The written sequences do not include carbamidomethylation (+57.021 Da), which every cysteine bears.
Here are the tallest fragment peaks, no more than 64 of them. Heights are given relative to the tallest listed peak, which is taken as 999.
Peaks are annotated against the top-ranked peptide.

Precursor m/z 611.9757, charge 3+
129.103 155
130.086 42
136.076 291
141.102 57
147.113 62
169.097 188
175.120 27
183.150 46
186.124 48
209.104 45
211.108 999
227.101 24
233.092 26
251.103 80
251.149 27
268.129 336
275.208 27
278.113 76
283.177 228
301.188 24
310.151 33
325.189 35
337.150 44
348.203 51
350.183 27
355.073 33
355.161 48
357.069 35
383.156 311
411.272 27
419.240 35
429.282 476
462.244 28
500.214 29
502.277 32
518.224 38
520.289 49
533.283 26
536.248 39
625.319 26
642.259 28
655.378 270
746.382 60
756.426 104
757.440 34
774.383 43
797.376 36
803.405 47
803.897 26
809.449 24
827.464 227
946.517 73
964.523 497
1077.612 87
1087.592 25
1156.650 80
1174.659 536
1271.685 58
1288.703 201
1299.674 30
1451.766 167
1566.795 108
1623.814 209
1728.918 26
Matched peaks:
b2 211.108
y11 1174.659
y9 964.523
y4 429.282
b3 268.129
b4 383.156
imm Y 136.076
y6 655.378
int PGK 283.177
y8 827.464
y15 1623.814
y12 1288.703
y13 1451.766
y1-18 129.103
y14 1566.795
y7 756.426
y10 1077.612
b3-17 251.103
y11-18 1156.650
int YN 278.113
y9-18 946.517
y1 147.113
y12-17 1271.685
int PLH 348.203
int PLHAT 520.289
int GK 186.124
a4 355.161
y15-18^2+ 803.405
int HA 209.104
y1-17 130.086
int NPL 325.189
int PLHA 419.240
int HAT 310.151
b6-18 642.259
int NPLH 462.244
int LH 251.149
y4-18 411.272
y2 275.208
y15-17^2+ 803.897
y8-18 809.449
int PE 227.101
Interpretation: LN(-nh3)GDYNPLHATPEPGKK
Probability correct: 0.75
Alternative assignments: something else [0.25]
Measured neutral mass: 1832.905 Da

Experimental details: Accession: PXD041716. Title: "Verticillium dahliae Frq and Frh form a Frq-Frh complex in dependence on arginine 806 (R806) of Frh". The sample was prepared from Verticillium dahliae JR2. Recorded for this sample: strain: JR2; material: mycelium; medium: simulated xylem medium; time: 2 days; extract: GFP pull-down eluate. Peptides were generated by digestion with trypsin. Instrument | Q Exactive HF. Fragment m/z values are singly charged equivalents where a charge could be assigned, and as recorded otherwise.